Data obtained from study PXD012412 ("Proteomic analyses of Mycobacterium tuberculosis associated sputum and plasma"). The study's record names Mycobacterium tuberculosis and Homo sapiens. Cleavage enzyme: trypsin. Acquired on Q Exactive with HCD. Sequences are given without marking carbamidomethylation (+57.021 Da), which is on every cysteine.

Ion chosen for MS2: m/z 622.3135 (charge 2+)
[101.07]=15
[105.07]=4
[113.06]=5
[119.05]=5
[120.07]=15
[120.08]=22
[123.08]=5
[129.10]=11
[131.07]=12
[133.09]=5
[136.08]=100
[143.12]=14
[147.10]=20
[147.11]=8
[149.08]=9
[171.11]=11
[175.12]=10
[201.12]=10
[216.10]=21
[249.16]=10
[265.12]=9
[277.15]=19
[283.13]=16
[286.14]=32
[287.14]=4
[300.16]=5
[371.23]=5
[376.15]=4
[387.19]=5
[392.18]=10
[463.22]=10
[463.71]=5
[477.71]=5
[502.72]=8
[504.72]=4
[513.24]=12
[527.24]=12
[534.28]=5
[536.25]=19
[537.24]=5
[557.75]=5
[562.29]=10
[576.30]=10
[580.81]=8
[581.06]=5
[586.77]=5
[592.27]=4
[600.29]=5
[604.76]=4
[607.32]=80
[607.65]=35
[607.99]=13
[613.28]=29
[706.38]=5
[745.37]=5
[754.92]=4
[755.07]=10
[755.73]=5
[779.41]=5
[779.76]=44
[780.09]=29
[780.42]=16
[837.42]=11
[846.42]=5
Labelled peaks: [(120.07, "y1+"), (283.13, "y2+"), (171.11, "b2+"), (286.14, "b3+"), (562.29, "b5+"), (265.12, "y2-H2O+"), (143.12, "a2+"), (300.16, "int(ADI)"), (392.18, "int(DIY)"), (463.22, "int(ADIY)"), (101.07, "imm. Q"), (136.08, "imm. Y")]
What it could be:
  VADIYLASQYT | 0.70
Neutral mass: 1242.612 Da